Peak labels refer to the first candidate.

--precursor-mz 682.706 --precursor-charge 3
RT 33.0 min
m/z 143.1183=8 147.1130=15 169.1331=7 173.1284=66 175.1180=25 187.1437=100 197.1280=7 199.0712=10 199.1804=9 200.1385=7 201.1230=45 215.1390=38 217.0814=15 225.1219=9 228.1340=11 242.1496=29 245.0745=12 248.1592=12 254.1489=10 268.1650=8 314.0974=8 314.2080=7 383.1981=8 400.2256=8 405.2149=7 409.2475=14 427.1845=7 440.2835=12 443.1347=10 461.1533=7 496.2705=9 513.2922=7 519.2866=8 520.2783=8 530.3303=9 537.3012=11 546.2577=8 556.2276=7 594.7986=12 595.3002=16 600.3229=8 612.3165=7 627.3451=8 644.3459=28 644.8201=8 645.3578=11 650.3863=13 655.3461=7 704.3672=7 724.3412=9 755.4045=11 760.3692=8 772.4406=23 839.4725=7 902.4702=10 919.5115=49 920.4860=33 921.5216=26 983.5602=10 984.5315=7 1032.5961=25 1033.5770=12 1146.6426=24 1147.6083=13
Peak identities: y1 175.12; y6 772.44; y7 919.51; y8 1032.60; y9 1146.64; b2 215.14; y3-17 400.23; b2-18 197.13; a2 187.14
Sequence: TLLQDESLNIFQNLNKR
Match confidence: 90%
Next best: none
PTMs: none | Elemental formula: C89H148N26O29 | Calculated mass: 2045.0906 Da | Explained intensity: 30% | Cleavages seen: 6 of 16 | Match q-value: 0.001 | From protein: Cone cGMP-specific 3',5'-cyclic phosphodiesterase subunit alpha' (Pde6c, Q91ZQ1) | Taxon: Mus musculus | Neutral mass: 2045.096 Da | Residues whose order the peaks leave open: T1-L2, L3-L8, Q12-K16

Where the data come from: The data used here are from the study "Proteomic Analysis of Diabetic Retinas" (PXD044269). Sample: Mus musculus. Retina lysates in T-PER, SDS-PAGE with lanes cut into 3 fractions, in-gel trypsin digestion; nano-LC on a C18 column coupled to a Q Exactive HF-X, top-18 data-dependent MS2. Proteins were subjected to digestion with trypsin. Tandem mass spectra were obtained by HCD.